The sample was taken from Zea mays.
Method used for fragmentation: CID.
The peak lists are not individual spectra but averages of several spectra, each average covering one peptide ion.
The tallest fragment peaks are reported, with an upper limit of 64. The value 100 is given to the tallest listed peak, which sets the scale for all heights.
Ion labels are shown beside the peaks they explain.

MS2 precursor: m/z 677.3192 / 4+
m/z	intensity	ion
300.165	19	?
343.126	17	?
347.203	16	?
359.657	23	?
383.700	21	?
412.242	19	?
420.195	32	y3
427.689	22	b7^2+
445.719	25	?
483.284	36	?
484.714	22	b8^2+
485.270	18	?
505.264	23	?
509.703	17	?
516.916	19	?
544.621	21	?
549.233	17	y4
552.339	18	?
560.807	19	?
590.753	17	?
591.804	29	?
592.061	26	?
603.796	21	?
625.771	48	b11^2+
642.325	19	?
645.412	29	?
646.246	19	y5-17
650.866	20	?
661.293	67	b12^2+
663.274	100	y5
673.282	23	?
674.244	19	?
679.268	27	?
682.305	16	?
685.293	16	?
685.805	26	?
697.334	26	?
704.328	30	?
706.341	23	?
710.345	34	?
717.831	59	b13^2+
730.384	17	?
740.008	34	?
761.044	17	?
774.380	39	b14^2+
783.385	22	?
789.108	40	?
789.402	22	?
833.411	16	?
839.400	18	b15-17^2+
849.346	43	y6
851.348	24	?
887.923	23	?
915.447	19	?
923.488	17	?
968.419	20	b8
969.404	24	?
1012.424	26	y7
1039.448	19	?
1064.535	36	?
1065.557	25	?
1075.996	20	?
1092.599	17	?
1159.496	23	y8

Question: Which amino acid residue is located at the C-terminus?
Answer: That is arginine (R).

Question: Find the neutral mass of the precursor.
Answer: Computed: 2705.248 Da. Method: (m/z − 1.00728) × 4.

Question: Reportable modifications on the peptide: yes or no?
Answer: Affirmative: carbamidomethylation on C6.

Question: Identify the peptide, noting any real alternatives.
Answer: KAHDLC(+57.02)ENPNAALLFYWNEMNR, confident, 99%

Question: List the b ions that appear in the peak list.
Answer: b7, b8, b11, b12, b13 and b14.

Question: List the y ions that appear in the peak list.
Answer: y3, y4, y5, y6, y7 and y8.

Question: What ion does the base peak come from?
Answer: m/z 663.274 corresponds to y5, i.e. the last 5 residues (NEMNR), charge 1+.

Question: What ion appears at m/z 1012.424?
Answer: m/z 1012.424 corresponds to y7, i.e. the last 7 residues (YWNEMNR), charge 1+.